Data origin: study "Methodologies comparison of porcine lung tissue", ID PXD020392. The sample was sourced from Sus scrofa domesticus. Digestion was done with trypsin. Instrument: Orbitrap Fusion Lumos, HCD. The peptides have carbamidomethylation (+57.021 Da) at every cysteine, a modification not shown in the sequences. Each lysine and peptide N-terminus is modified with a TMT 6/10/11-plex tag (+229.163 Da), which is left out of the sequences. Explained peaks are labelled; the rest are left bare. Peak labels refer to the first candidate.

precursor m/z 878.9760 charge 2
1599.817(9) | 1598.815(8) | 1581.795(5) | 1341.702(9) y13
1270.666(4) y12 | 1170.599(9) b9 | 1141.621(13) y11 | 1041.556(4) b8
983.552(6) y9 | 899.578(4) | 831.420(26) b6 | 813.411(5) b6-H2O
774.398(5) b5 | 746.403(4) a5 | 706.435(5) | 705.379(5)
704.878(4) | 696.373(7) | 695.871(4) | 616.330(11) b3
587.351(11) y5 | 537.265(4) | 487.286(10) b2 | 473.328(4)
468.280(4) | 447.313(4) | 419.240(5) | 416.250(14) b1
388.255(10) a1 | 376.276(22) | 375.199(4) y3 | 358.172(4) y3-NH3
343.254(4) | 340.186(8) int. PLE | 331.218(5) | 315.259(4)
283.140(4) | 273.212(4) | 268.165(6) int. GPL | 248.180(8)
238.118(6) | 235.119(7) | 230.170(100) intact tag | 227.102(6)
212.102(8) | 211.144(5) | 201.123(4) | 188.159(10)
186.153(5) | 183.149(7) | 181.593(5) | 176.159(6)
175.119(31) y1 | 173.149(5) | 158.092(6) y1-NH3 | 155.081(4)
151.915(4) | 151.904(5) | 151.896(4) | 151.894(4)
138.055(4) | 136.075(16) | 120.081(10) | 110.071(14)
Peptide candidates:
* WAEGTGPLEVLAER - 0.99
Modifications: only the fixed ones
Backbone bonds with an ion: 9 of 13
Order not shown by the fragments: G4-T5, P7-L8, V10-L11, A12-E13